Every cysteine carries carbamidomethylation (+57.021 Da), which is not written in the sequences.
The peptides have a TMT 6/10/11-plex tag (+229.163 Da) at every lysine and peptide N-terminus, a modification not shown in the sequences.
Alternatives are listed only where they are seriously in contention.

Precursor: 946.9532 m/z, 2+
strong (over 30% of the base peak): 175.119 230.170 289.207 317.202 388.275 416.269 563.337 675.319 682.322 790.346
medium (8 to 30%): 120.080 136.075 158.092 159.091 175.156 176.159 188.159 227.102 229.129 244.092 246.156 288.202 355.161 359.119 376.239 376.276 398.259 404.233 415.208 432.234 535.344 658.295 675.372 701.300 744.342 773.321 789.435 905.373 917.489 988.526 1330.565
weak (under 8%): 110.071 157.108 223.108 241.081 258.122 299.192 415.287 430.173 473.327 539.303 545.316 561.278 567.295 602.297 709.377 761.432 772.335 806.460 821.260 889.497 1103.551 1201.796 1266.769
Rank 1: SVFPEQAN(+0.98)N(+0.98)NEWAR
Confidence: 0.98
Runners-up: -
Chemical formula: C80[13C]4H122N21[15N]O28
Precursor error: +0.8 ppm
Intensity explained: 75%
Bonds covered: 12 of 13
Source protein: 26S proteasome non-ATPase regulatory subunit 3 (PSMD3, O43242)
Location: 274-287
Stretches of unproven order: P4-E5
What each peak is: 230.170 is intact tag; 675.319 is y5; 317.202 is b1; 416.269 is b2; 790.346 is y6; 388.275 is a2; 563.337 is b3; 289.207 is a1; 175.119 is y1; 432.234 is y3; 159.091 is imm(W); 535.344 is a3; 658.295 is y5-17; 355.161 is int(PEQ); 415.208 is y3-17; 773.321 is y6-17; 398.259 is b2-18; 917.489 is b6; 789.435 is b5; 1330.565 is y11; 158.092 is y1-17; 359.119 is int(N(+0.98)NE); 988.526 is b7; 244.092 is int(NE); 120.080 is imm(F); 905.373 is y7; 227.102 is int(PE); 246.156 is y2; 229.129 is y2-17; 430.173 is int(NEW); 772.335 is y6-18; 561.278 is y4; 889.497 is a6; 1103.551 is b8; 157.108 is y1-18; 761.432 is a5; 258.122 is int(WA)

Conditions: Material from Homo sapiens was analysed. The protease here was trypsin. The experiment used Q Exactive as its mass spectrometer.